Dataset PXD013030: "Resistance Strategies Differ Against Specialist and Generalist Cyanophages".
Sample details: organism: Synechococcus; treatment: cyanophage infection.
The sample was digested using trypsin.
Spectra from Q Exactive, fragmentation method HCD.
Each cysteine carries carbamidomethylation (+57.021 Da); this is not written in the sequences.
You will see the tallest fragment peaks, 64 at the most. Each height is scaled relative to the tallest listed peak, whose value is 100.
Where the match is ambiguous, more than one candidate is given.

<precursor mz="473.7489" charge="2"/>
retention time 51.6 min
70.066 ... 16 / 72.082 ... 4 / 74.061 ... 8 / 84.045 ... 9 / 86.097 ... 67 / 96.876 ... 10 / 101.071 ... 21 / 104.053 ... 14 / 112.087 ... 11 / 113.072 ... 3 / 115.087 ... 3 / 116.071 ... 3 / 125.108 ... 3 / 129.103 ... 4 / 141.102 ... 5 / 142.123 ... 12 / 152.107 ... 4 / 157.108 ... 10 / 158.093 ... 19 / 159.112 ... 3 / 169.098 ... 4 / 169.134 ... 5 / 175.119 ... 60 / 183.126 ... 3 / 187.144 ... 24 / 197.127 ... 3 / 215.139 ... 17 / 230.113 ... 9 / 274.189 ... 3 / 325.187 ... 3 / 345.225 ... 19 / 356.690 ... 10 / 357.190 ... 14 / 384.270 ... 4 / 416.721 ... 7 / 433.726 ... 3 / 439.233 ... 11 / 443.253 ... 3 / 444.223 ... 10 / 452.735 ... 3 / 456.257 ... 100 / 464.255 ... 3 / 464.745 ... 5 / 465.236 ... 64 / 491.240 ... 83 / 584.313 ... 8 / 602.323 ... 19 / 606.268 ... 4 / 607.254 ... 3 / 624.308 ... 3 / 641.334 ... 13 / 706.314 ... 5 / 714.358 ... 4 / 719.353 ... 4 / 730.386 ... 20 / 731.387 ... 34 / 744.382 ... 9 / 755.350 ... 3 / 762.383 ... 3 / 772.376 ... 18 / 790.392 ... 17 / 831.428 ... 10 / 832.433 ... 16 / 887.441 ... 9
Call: RALDQGMR
Confidence in the match: 0.85
Lower-ranked matches: RAIDQGMR 0.15
The I/L forms fit the peaks equally well.
Modified residues: none
Molecular formula: C37H67N15O12S
Calculated mass: 945.4814 Da
Precursor error: +1.9 ppm
Share of listed intensity explained: 61%
Neutral mass: 945.483 Da
Peak identities, taking the likeliest candidate: 456.257 b4; 491.240 y4; 86.097 imm(L/I); 465.236 precursor-17^2; 175.119 y1; 101.071 imm(Q); 158.093 y1-17; 772.376 b7; 790.392 y7; 104.053 imm(M); 641.334 b6; 112.087 imm(R-17); 439.233 b4-17; 157.108 y1-18; 744.382 a7; 84.045 imm(Q-17); 584.313 b5; 464.745 precursor-18^2; 606.268 y5; 719.353 y6; 624.308 b6-17; 755.350 b7-17